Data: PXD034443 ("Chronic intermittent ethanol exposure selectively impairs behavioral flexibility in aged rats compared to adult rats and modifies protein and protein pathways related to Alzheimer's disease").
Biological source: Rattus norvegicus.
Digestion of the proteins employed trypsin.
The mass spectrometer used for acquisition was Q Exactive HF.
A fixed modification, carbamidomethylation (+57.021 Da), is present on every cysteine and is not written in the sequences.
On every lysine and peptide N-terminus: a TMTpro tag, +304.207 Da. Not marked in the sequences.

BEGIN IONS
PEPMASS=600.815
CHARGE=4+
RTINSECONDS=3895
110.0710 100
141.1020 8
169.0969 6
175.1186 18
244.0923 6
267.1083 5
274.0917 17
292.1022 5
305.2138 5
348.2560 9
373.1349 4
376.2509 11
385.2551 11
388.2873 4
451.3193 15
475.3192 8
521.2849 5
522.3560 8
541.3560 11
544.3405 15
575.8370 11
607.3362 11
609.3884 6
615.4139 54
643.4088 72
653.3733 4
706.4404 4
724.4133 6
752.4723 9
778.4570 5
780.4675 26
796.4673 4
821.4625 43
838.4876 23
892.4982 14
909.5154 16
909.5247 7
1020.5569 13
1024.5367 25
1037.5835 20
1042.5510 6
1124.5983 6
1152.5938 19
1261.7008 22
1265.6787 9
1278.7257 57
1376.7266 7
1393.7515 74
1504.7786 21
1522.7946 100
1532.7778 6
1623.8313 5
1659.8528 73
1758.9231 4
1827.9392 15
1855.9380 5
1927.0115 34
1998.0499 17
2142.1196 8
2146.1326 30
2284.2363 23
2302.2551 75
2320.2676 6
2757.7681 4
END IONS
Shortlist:
* AVS[Phospho]VHEDQLQAPAERPLR - confident, 99%
PTMs: phosphorylation on S3
Chemical formula: C94[13C]7H168N29[15N]2O34P
Monoisotopic mass: 2399.2283 Da
Share of listed intensity explained: 73%
Backbone bonds with an ion: 14 of 17
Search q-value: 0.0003
Matched peaks: y1 = 175.12, y3 = 385.26, y4 = 541.36, y7 = 838.49, y8 = 909.52, y9 = 1037.58, y10(2+) = 575.84, y11 = 1278.73, y12 = 1393.75, y13 = 1522.79, y14 = 1659.85, y15 = 1758.92, b1 = 376.25, b2 = 475.32, y5-NH3 = 653.37, y6-NH3 = 724.41, y7-NH3 = 821.46, y8-NH3 = 892.50, y9-NH3 = 1020.56, y11-NH3 = 1261.70, y12-NH3 = 1376.73, y13-H2O = 1504.78, y16-H3PO4 = 1827.94, y17-H3PO4 = 1927.01, b3-H3PO4 = 544.34, b4-H3PO4 = 643.41, b5-H3PO4 = 780.47, b6-H3PO4 = 909.52, b7-H3PO4 = 1024.54, b8-H3PO4 = 1152.59, b9-H3PO4 = 1265.68, a1 = 348.26, int(AP-CO) = 141.10, int(AP) = 169.10, int(DQ) = 244.09, int(HE) = 267.11, int(EDQ) = 373.13, imm(H) = 110.07, tag ion = 305.21